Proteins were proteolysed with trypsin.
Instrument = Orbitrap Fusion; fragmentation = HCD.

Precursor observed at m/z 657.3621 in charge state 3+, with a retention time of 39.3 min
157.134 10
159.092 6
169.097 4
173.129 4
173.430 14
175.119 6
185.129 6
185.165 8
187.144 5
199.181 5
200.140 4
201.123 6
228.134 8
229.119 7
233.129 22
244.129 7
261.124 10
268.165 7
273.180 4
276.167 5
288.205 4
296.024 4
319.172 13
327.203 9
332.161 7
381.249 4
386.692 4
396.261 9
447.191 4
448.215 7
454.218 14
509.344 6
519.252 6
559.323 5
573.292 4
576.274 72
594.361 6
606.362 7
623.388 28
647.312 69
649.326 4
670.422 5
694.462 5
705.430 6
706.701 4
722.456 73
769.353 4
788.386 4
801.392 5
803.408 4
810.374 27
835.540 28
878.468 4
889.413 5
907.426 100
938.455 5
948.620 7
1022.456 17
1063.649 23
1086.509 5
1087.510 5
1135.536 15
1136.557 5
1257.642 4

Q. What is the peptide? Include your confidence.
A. KPAVINVIIDPYAGAESGR - 99%

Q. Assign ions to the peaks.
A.
175.119  y1
319.172  y3
448.215  y4
519.252  y5
576.274  y6
647.312  y7
810.374  y8
907.426  y9
454.218  y9^2
1022.456  y10
1135.536  y11
396.261  b4
509.344  b5
623.388  b6
722.456  b7
835.540  b8
948.620  b9
1063.649  b10
889.413  y9-H2O
606.362  b6-NH3
705.430  b7-NH3
694.462  a7
169.097  int. PA
200.140  int. IN-CO
201.123  int. ID-CO
228.134  int. IN
229.119  int. ID
233.129  int. PY-CO
261.124  int. PY
268.165  int. PAV
327.203  int. VIN
332.161  int. PYA
381.249  int. PAVI
594.361  int. PAVINV

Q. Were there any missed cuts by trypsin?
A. None were missed.

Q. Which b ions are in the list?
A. b4, b5, b6, b7, b8, b9 and b10.

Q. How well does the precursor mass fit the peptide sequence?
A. The calculated m/z is 657.3617, so the error is +0.6 ppm.